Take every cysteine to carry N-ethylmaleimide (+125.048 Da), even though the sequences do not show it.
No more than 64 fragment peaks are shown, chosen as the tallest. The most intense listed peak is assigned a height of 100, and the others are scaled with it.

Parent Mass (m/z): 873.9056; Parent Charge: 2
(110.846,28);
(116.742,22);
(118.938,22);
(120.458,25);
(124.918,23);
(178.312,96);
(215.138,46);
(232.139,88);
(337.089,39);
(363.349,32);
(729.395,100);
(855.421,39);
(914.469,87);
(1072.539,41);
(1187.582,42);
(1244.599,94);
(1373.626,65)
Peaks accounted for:
y8+ 729.395
y14+ 1244.599
y2+ 232.139
y10+ 914.469
y15+ 1373.626
a2+ 215.138
y13+ 1187.582
y12+ 1072.539
Best match: ELMEGDGTGQGGGQVVGR
Confidence: strong, 90%
Formula: C69H115N23O28S
Theoretical neutral mass: 1745.8003 Da
Error: -2.1 ppm
Intensity explained: 63%
Bond coverage: 7 of 17
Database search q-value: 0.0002
Measured neutral mass: 1745.797 Da
Residues the ladder does not order: E1-M3, G7-T8, G9-Q10, G11-V16, G17-R18

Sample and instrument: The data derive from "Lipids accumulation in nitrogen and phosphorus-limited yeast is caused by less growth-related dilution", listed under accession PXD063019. The study's record names Yarrowia lipolytica and Rhodotorula toruloides. Sample conditions: strain: IFO0880; material: cells; method: label-free data-dependent acquisition, Orbitrap Fusion Lumos. The peptides result from digestion with trypsin. Dissociation method: HCD.